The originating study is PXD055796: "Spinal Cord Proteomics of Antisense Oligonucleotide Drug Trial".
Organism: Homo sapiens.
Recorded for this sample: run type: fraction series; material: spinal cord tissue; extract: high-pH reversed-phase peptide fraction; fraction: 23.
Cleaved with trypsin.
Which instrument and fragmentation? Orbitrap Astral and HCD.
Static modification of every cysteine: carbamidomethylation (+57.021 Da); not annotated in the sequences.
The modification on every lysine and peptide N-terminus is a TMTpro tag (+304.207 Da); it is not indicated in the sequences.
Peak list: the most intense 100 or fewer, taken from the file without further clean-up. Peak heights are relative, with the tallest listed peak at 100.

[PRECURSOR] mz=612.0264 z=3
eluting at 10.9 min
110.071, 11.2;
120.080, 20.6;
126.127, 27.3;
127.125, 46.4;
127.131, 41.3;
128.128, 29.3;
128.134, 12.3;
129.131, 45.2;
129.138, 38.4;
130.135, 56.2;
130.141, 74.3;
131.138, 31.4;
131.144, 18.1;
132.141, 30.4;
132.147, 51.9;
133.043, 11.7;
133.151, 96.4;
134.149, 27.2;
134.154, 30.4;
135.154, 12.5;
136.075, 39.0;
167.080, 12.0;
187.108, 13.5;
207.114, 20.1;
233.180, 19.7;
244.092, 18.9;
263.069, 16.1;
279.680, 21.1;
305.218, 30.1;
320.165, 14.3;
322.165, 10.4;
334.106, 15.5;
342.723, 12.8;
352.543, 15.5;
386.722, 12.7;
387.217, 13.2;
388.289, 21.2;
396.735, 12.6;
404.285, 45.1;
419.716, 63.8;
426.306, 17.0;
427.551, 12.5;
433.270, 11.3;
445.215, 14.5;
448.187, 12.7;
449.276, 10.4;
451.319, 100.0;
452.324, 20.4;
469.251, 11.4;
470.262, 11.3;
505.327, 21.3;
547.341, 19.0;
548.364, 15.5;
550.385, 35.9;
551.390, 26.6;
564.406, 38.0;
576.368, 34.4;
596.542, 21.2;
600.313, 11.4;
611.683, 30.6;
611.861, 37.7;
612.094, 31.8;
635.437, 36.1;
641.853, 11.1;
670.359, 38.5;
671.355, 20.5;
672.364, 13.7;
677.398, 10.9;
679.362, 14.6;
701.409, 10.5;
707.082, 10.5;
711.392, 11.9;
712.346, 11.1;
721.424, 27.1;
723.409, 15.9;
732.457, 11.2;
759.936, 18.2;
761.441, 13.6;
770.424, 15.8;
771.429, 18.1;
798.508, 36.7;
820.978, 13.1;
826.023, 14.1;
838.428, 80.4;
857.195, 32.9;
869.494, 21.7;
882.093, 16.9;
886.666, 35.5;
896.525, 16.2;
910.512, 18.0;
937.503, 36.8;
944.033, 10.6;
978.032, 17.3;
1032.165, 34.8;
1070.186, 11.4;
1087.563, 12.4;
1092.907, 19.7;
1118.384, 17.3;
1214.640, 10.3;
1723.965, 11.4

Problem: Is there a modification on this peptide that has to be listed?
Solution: Yes (oxidation on M4).

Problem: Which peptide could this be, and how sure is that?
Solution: VTAM(+15.99)DVVYALK
How sure: high

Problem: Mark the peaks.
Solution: y1+ = 451.32; tag reporter = 133.15; b5+ = 838.43; tag reporter = 130.14; tag reporter = 130.14; tag reporter = 132.15; tag reporter = 127.13; tag reporter = 129.13; b1+ = 404.29; tag reporter = 127.13; imm Y = 136.08; tag reporter = 129.14; y2+ = 564.41; b6+ = 937.50; y4+ = 798.51; y3+ = 635.44; b3+ = 576.37; tag reporter = 131.14; tag reporter = 132.14; tag reporter = 134.15; cleaved tag = 305.22; tag reporter = 128.13; tag reporter = 126.13; tag reporter = 134.15; b2+ = 505.33; y1+ isotope = 452.32; y7-H2O++ = 547.34; tag reporter = 131.14; b4+ = 723.41; internal AM(+15.99)D = 334.11; a3+ = 548.36; tag reporter = 135.15; tag reporter = 128.13